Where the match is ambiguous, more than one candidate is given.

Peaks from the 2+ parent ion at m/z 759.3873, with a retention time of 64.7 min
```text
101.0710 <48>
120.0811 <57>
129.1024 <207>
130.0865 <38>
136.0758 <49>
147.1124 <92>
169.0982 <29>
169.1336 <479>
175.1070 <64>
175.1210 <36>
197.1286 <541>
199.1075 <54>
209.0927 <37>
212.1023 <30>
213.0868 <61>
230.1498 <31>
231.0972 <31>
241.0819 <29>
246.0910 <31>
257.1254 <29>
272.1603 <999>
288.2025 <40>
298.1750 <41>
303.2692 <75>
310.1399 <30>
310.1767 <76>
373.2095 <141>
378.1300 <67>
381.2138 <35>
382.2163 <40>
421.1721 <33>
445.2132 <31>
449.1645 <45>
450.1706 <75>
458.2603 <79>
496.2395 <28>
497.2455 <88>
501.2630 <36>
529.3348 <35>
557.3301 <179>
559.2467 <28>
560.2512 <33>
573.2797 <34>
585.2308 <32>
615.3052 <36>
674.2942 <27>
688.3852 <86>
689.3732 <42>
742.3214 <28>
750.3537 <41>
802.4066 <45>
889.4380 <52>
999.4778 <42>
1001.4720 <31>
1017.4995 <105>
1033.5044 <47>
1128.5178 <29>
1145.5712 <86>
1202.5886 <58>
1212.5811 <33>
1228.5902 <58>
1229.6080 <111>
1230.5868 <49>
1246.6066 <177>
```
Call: KTEVVMNSQQTPVG
ID confidence: 99%
Not ruled out: n/a
Mass error: +3.0 ppm
Matched intensity: 65%
Backbone bonds with an ion: 9 of 13
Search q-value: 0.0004
Protein: Paralemmin-1 (PALM, O75781)
Identified fragments:
```text
101.0710 <48> = Imm-Q
120.0811 <57> = unknown
129.1024 <207> = unknown
130.0865 <38> = unknown
136.0758 <49> = unknown
147.1124 <92> = unknown
169.0982 <29> = unknown
169.1336 <479> = internal PV-CO
175.1070 <64> = y2
175.1210 <36> = unknown
197.1286 <541> = internal PV
199.1075 <54> = internal TP
209.0927 <37> = unknown
212.1023 <30> = unknown
213.0868 <61> = internal TE-H2O
230.1498 <31> = b2
231.0972 <31> = internal TE
241.0819 <29> = unknown
246.0910 <31> = internal MN
257.1254 <29> = internal QQ
272.1603 <999> = y3
288.2025 <40> = unknown
298.1750 <41> = internal TPV
303.2692 <75> = unknown
310.1399 <30> = unknown
310.1767 <76> = unknown
373.2095 <141> = y4
378.1300 <67> = unknown
381.2138 <35> = unknown
382.2163 <40> = unknown
421.1721 <33> = unknown
445.2132 <31> = unknown
449.1645 <45> = unknown
450.1706 <75> = unknown
458.2603 <79> = b4
496.2395 <28> = unknown
497.2455 <88> = unknown
501.2630 <36> = y5
529.3348 <35> = a5
557.3301 <179> = b5
559.2467 <28> = unknown
560.2512 <33> = unknown
573.2797 <34> = b10^2+
585.2308 <32> = unknown
615.3052 <36> = b11-NH3^2+
674.2942 <27> = unknown
688.3852 <86> = unknown
689.3732 <42> = unknown
742.3214 <28> = unknown
750.3537 <41> = unknown
802.4066 <45> = b7
889.4380 <52> = b8
999.4778 <42> = b9-H2O
1001.4720 <31> = unknown
1017.4995 <105> = b9
1033.5044 <47> = unknown
1128.5178 <29> = b10-NH3
1145.5712 <86> = b10
1202.5886 <58> = unknown
1212.5811 <33> = unknown
1228.5902 <58> = b11-H2O
1229.6080 <111> = unknown
1230.5868 <49> = unknown
1246.6066 <177> = b11
```

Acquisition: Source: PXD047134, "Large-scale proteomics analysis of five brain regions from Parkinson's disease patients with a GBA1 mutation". The origin of the sample is Homo sapiens. The digest was prepared with trypsin. Instrument: Q Exactive HF; fragmentation: HCD.